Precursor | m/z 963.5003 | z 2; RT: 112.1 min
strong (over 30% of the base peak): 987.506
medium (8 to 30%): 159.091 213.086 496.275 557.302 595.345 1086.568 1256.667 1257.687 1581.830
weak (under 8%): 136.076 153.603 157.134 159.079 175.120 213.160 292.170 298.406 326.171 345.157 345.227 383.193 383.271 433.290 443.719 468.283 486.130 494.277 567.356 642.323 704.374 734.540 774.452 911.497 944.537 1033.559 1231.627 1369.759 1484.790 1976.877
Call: TGWPDLGLVPWFPDAVR
Confidence: 0.99
Modifications: none; Formula: C93H132N22O23; Calculated monoisotopic mass: 1924.9836 Da; Bonds covered: 11 of 16; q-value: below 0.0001; Species: Paracoccus denitrificans; Observed mass: 1924.986 Da; Order taken from the database: T1-G2, G7-L8, P10-W11, P13-D14, A15-V16
Annotation: 175.120 = y1 | 345.227 = y3 | 557.302 = y5 | 704.374 = y6 | 987.506 = y8 | 1086.568 = y9 | 1256.667 = y11 | 1369.759 = y12 | 1484.790 = y13 | 1581.830 = y14 | 159.079 = b2 | 345.157 = b3 | 213.086 = internal PD | 213.160 = internal LV | 326.171 = internal PDL | 383.193 = internal PDLG | 496.275 = internal PDLGL | 595.345 = internal PDLGLV | 159.091 = W immonium

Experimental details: Organism: Paracoccus denitrificans SD1. Conditions of this sample: material: cells. The proteins had been digested by trypsin. Setup: Orbitrap Exploris 480, HCD.